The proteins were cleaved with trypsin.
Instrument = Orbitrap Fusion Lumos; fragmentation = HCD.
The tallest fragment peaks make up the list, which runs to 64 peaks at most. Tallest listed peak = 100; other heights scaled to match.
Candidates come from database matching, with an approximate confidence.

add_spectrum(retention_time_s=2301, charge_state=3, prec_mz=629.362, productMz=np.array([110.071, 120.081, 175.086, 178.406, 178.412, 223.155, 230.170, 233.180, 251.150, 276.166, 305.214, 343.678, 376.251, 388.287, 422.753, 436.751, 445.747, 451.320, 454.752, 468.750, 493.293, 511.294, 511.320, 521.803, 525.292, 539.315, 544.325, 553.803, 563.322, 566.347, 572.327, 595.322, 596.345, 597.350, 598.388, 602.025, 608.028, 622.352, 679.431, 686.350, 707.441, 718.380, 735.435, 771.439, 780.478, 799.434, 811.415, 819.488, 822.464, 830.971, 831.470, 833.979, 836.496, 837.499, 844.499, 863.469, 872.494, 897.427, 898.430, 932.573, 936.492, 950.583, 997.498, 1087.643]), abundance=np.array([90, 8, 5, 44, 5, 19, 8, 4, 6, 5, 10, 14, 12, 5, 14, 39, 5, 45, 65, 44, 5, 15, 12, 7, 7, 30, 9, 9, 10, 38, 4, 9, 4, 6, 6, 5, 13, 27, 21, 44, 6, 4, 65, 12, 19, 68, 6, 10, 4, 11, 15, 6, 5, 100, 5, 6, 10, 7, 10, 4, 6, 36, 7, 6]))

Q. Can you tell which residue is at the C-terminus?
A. K, lysine.

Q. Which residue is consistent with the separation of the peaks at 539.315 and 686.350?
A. They sit 147.035 apart, and that matches methionine (M) with oxidation (residue mass 147.035).

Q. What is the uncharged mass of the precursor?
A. 1885.064 Da, the result of (m/z minus 1.00728) times 3.

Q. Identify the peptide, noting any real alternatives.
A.
1. (+304.21)-AYM(+15.99)LHIGTLDK(+304.21) | confident, 99%

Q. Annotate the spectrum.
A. 110.071 [imm H], 223.155 [int(LH-CO)], 251.150 [int(LH)], 305.214 [tag ion], 376.251 [b1], 451.320 [y1], 468.750 [b5++], 511.320 [a2], 525.292 [b6++], 539.315 [b2], 544.325 [y7++], 553.803 [b7++], 566.347 [y2], 595.322 [b8-H2O++], 608.028 [parent-CH4SO+++], 622.352 [b3-CH4SO], 679.431 [y3], 686.350 [b3], 718.380 [b10++], 735.435 [b4-CH4SO], 771.439 [a4], 780.478 [y4], 799.434 [b4], 819.488 [y5-H2O], 837.499 [y5], 872.494 [b5-CH4SO], 932.573 [y6-H2O], 936.492 [b5], 950.583 [y6], 1087.643 [y7]

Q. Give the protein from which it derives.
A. Proline-serine-threonine phosphatase-interacting protein 2 (PSTPIP2, Q9H939), residues 190 to 200.

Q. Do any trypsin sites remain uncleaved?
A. No missed cleavages.

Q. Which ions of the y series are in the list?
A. y1, y2, y3, y4, y5, y6 and y7.